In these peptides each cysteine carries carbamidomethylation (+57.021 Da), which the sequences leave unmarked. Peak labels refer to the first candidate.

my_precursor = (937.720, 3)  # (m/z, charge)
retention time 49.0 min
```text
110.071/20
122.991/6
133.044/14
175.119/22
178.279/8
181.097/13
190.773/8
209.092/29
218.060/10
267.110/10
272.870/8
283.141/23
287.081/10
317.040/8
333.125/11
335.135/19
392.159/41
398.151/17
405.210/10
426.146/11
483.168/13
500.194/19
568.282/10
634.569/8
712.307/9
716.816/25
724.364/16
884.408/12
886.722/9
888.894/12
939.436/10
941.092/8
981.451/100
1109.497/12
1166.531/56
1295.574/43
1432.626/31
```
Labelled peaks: 981.451 -> y8+; 1166.531 -> y10+; 1295.574 -> y11+; 1432.626 -> y12+; 209.092 -> b2-H2O+; 716.816 -> y12++; 283.141 -> internal-GQP; 175.119 -> y1+; 110.071 -> imm(H); 724.364 -> y6+; 133.044 -> imm(C(cam)); 483.168 -> b5-H2O+; 1109.497 -> y9+; 884.408 -> y7+; 888.894 -> y15++; 426.146 -> b4-H2O+; 333.125 -> internal-TCA; 218.060 -> internal-GC; 267.110 -> internal-HE; 405.210 -> y3+; 568.282 -> y4+
Leading candidate: EPGCGCCLTCALHEGQPCGVYTER 90%
PTMs: only the fixed ones; Molecular formula: C112H175N35O40S5; Backbone bonds with an ion: 11 of 23; Stretches of unproven order: E1-T9, C10-L12, G19-V20, T22-E23

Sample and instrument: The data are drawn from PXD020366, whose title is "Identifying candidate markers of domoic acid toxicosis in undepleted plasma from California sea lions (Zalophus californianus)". The biological material was derived from Zalophus californianus. Re-analysis of undepleted plasma from California sea lions with or without chronic domoic acid toxicosis, to find candidate protein markers of the disease. 31 plasma samples (14 with toxicosis, 17 without) were analysed in randomized order by label-free shotgun proteomics, with a pooled sample as technical replicate. Sample details: material: plasma, undepleted. The protease here was trypsin. Data were collected on Orbitrap Fusion Lumos.